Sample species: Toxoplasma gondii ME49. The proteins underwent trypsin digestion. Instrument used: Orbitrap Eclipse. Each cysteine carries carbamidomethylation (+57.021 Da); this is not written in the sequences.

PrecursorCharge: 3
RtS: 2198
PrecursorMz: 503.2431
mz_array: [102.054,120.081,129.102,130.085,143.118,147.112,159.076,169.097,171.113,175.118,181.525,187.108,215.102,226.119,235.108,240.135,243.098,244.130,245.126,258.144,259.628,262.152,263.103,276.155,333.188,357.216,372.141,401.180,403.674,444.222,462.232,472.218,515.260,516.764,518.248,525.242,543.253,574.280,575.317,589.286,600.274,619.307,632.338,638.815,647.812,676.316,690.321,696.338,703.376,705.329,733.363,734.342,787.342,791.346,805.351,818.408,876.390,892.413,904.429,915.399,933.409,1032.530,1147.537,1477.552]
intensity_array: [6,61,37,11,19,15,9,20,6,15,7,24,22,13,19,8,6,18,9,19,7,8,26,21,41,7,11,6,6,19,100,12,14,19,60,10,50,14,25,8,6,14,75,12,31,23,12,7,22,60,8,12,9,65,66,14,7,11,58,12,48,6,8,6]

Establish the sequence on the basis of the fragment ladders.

With m/z 503.2431 and charge 3+, the precursor has a neutral mass of 1506.707 Da.

y ions: C-terminus first, starting mass water plus a proton (19.018):
y1 175.118: +156.100 = R
y2 262.152: +87.034 = S
y3 333.188: +71.036 = A
y4 462.232: +129.044 = E
y5 575.317: +113.085 = L/I
y6 632.338: +57.021 = G
y7 703.376: +71.038 = A
y8 818.408: +115.032 = D
Last y -> MH+ (whole peptide): 689.31 = an open gap

The b ions, taken from the N-terminus, build up from a proton (1.007):
b? 401.180: +400.173 = an open gap
b? 472.218: +71.038 = A
b? 543.253: +71.035 = A
b? 690.321: +147.068 = F
b? 805.351: +115.030 = D
b? 876.390: +71.039 = A
b? 933.409: +57.019 = G

Putting the steps together: [gap 400.173]AAFDAGLEASR. This is not a full sequence. L stands for leucine or isoleucine, which have the same mass.

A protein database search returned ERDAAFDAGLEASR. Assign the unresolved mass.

ERD weighs 400.171, for the gap of 400.173.
Calculated mass 1506.706 Da; observed 1506.707 Da.

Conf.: 99%
Fragment assignments: 462.232 is y4, 632.338 is y6, 805.351 is b7, 120.081 is immonium F, 543.253 is b5, 933.409 is b9, 333.188 is y3, 263.103 is int FD, 575.317 is y5, 703.376 is y7, 444.222 is y4-H2O, 143.118 is int GL-CO, 235.108 is int FD-CO, 175.118 is y1, 818.408 is y8, 515.260 is a5, 472.218 is b4, 690.321 is b6, 915.399 is b9-H2O, 525.242 is b5-H2O, 245.126 is y2-NH3, 787.342 is b7-H2O, 159.076 is int AS, 262.152 is y2, 876.390 is b8, 102.054 is a1, 171.113 is int GL, 401.180 is b3